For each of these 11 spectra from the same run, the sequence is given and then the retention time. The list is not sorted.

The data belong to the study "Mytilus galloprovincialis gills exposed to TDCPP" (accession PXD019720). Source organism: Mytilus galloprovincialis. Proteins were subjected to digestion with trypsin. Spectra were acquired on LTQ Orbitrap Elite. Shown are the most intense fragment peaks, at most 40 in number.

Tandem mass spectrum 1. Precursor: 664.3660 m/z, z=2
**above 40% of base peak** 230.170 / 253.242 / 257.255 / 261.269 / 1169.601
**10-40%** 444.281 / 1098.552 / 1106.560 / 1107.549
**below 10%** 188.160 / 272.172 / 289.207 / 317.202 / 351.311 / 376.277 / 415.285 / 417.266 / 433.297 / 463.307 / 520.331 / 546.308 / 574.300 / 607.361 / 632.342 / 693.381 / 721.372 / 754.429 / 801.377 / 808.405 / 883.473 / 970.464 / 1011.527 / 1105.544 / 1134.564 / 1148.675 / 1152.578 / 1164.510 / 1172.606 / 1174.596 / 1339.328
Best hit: [TMT6plex]-SQEFSSGK[TMT6plex]
Confidence: 0.99
Annotated peaks: 230.170 (intact tag) | 289.207 (a1+) | 317.202 (b1+) | 376.277 (y1+) | 415.285 (y2-H2O+) | 417.266 (a2+) | 433.297 (y2+) | 520.331 (y3+) | 546.308 (a3+) | 574.300 (b3+) | 607.361 (y4+) | 693.381 (a4+) | 721.372 (b4+) | 754.429 (y5+) | 808.405 (b5+) | 883.473 (y6+) | 1011.527 (y7+)
RT: 62.3 min

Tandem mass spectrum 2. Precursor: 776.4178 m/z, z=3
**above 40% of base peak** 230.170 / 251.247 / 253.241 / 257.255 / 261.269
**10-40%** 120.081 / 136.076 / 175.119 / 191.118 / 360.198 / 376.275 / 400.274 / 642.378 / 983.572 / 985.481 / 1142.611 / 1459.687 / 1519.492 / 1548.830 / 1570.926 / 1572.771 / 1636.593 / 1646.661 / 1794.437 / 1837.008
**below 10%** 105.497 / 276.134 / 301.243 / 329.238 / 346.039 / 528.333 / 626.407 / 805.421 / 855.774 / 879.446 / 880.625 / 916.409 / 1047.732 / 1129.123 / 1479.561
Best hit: [TMT6plex]-VAQNILDSDYK[TMT6plex]FDNAR
Confidence: 0.99
Annotated peaks: 120.081 (imm(F)) | 136.076 (imm(Y)) | 175.119 (y1+) | 230.170 (intact tag) | 301.243 (a1+) | 329.238 (b1+) | 360.198 (y3+) | 400.274 (b2+) | 528.333 (b3+) | 642.378 (b4+) | 983.572 (b7+) | 1142.611 (y7+) | 1459.687 (y10+) | 1572.771 (y11+)
RT: 132.9 min

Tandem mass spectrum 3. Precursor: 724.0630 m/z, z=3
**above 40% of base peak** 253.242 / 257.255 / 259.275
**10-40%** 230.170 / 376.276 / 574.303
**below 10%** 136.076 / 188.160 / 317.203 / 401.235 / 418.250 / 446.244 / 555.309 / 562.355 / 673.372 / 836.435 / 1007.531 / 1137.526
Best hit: [TMT6plex]-SEQVYEGDNK[TMT6plex]WK[TMT6plex]
Confidence: 0.99
Annotated peaks: 136.076 (imm(Y)) | 230.170 (intact tag) | 317.203 (b1+) | 376.276 (y1+) | 418.250 (a2+) | 446.244 (b2+) | 562.355 (y2+) | 574.303 (b3+) | 673.372 (b4+) | 836.435 (b5+) | 1137.526 (b8+)
RT: 95.3 min

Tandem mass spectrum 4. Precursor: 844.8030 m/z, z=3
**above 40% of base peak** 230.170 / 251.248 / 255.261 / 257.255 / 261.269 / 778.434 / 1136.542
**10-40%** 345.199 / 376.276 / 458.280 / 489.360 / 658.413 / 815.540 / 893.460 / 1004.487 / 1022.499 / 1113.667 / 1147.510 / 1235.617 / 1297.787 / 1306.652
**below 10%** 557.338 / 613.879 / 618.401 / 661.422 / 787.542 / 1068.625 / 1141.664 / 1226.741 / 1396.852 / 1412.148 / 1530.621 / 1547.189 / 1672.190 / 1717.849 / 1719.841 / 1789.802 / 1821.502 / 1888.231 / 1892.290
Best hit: [TMT6plex]-DLK[TMT6plex]PSNIAVNEDC[Carbamidomethyl]ELK[TMT6plex]
Confidence: 0.99
Annotated peaks: 230.170 (intact tag) | 345.199 (b1+) | 376.276 (y1+) | 458.280 (b2+) | 489.360 (y2+) | 557.338 (b6++) | 613.879 (b7++) | 618.401 (y3+) | 778.434 (y4+) | 787.542 (a3+) | 815.540 (b3+) | 893.460 (y5+) | 1004.487 (y6-H2O+) | 1022.499 (y6+) | 1113.667 (b6+) | 1136.542 (y7+) | 1226.741 (b7+) | 1235.617 (y8+) | 1297.787 (b8+) | 1306.652 (y9+) | 1396.852 (b9+) | 1717.849 (y13+)
RT: 118.2 min

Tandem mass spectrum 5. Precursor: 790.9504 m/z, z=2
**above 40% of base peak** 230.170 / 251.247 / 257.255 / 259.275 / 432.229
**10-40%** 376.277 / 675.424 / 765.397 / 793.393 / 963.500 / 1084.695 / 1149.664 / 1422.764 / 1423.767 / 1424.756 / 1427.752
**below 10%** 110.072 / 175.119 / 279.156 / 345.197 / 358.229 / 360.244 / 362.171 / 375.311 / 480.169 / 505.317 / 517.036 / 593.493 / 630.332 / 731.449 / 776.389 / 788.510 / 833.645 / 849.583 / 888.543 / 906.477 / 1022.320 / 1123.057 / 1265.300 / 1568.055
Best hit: [TMT6plex]-SDPTYIGIEK[TMT6plex]
Confidence: 0.99
Annotated peaks: 230.170 (intact tag) | 362.171 (int(PTY)) | 376.277 (y1+) | 432.229 (b2+) | 505.317 (y2+) | 630.332 (b4+) | 675.424 (y4+) | 765.397 (a5+) | 788.510 (y5+) | 793.393 (b5+) | 906.477 (b6+) | 963.500 (b7+) | 1149.664 (y8+)
RT: 116.0 min

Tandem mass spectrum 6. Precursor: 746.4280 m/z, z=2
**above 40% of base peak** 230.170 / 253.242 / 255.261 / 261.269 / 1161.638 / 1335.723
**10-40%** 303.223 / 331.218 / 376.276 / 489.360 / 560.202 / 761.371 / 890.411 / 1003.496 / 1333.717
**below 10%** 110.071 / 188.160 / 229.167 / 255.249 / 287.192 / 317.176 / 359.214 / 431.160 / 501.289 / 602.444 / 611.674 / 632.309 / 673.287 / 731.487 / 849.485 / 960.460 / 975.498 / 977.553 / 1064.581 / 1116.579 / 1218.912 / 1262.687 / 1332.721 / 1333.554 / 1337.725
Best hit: [TMT6plex]-TPSMDEIIK[TMT6plex]
Confidence: 0.99
Annotated peaks: 230.170 (intact tag) | 303.223 (a1+) | 331.218 (b1+) | 376.276 (y1+) | 431.160 (int(PSMD)) | 489.360 (y2+) | 560.202 (int(PSMDE)) | 602.444 (y3+) | 673.287 (int(PSMDEI)) | 731.487 (y4+) | 761.371 (b5+) | 890.411 (b6+) | 975.498 (a7+) | 977.553 (y6+) | 1003.496 (b7+) | 1064.581 (y7+) | 1116.579 (b8+) | 1161.638 (y8+)
RT: 125.9 min

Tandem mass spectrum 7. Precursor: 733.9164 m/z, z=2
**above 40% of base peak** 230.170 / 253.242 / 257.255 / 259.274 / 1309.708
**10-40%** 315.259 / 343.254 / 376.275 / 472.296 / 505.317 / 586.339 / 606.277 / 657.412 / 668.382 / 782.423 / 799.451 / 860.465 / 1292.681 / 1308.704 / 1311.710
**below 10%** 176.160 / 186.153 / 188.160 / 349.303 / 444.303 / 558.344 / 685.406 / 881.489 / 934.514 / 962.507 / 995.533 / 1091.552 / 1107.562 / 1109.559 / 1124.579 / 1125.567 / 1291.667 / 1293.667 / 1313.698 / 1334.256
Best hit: [TMT6plex]-LENVNYEK[TMT6plex]
Confidence: 0.99
Annotated peaks: 230.170 (intact tag) | 315.259 (a1+) | 343.254 (b1+) | 376.275 (y1+) | 444.303 (a2+) | 472.296 (b2+) | 505.317 (y2+) | 558.344 (a3+) | 586.339 (b3+) | 657.412 (a4+) | 668.382 (y3+) | 685.406 (b4+) | 782.423 (y4+) | 799.451 (b5+) | 881.489 (y5+) | 934.514 (a6+) | 962.507 (b6+) | 995.533 (y6+) | 1091.552 (b7+) | 1124.579 (y7+)
RT: 97.9 min

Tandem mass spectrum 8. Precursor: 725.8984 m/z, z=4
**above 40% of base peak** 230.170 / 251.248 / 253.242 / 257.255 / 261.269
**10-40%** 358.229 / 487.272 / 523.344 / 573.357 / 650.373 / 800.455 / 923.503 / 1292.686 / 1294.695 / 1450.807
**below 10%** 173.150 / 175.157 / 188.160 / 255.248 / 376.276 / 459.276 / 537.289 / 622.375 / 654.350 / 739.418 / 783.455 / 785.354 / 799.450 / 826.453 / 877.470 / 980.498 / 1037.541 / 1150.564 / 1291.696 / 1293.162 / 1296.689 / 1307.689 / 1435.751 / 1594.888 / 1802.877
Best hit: [TMT6plex]-QEPK[TMT6plex]PETPLDNRNPSTDFK[TMT6plex]
Confidence: 0.99
Annotated peaks: 230.170 (intact tag) | 358.229 (b1+) | 376.276 (y1+) | 459.276 (a2+) | 487.272 (b2+) | 523.344 (y2+) | 654.350 (y9++) | 739.418 (y4+) | 826.453 (y5+) | 923.503 (y6+) | 980.498 (y15++) | 1037.541 (y7+) | 1307.689 (y9+)
RT: 96.2 min

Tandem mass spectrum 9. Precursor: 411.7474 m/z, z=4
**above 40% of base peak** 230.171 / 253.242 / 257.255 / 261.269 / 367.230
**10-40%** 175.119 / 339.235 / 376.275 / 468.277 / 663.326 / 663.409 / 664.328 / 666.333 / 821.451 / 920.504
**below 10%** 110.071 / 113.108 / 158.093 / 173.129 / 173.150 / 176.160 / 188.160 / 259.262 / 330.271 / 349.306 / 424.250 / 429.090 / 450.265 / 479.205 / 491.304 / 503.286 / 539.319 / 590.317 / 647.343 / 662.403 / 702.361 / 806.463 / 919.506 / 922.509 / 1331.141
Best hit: [TMT6plex]-HTVNDK[TMT6plex]DK[TMT6plex]
Confidence: 0.99
Annotated peaks: 110.071 (imm(H)) | 230.171 (intact tag) | 339.235 (a1+) | 367.230 (b1+) | 376.275 (y1+) | 450.265 (b2-H2O+) | 468.277 (b2+) | 491.304 (y2+) | 539.319 (y5++)
RT: 29.4 min

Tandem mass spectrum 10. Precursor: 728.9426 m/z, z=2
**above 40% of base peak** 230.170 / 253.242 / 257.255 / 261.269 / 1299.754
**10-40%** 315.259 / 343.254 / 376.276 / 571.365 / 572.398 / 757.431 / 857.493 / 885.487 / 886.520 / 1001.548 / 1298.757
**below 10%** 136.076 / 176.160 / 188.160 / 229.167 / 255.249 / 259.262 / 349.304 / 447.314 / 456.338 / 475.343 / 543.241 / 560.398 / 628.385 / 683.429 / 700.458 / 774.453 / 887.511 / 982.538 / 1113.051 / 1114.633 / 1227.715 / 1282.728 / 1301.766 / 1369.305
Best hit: [TMT6plex]-LIDGEQPVK[TMT6plex]
Confidence: 0.99
Annotated peaks: 230.170 (intact tag) | 315.259 (a1+) | 343.254 (b1+) | 376.276 (y1+) | 456.338 (b2+) | 475.343 (y2+) | 571.365 (b3+) | 572.398 (y3+) | 628.385 (b4+) | 683.429 (y4-NH3+) | 700.458 (y4+) | 757.431 (b5+) | 857.493 (a6+) | 885.487 (b6+) | 886.520 (y6+) | 982.538 (b7+) | 1001.548 (y7+) | 1114.633 (y8+)
RT: 104.6 min

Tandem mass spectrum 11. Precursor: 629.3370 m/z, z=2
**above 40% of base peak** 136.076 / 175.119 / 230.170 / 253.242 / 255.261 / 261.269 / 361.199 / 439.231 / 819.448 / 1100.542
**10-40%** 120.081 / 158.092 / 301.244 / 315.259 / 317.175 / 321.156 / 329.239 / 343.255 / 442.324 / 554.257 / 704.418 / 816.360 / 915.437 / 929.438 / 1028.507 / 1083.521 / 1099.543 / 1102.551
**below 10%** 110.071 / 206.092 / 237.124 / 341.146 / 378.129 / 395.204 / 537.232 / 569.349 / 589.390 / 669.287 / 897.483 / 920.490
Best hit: [TMT6plex]-VIFDDTYR
Confidence: 0.99
Annotated peaks: 120.081 (imm(F)) | 136.076 (imm(Y)) | 158.092 (y1-NH3+) | 175.119 (y1+) | 230.170 (intact tag) | 301.244 (a1+) | 321.156 (y2-NH3+) | 329.239 (b1+) | 378.129 (int(FDD)) | 439.231 (y3+) | 442.324 (b2+) | 537.232 (y4-NH3+) | 554.257 (y4+) | 589.390 (b3+) | 669.287 (y5+) | 704.418 (b4+) | 816.360 (y6+) | 819.448 (b5+) | 920.490 (b6+) | 929.438 (y7+)
RT: 121.3 min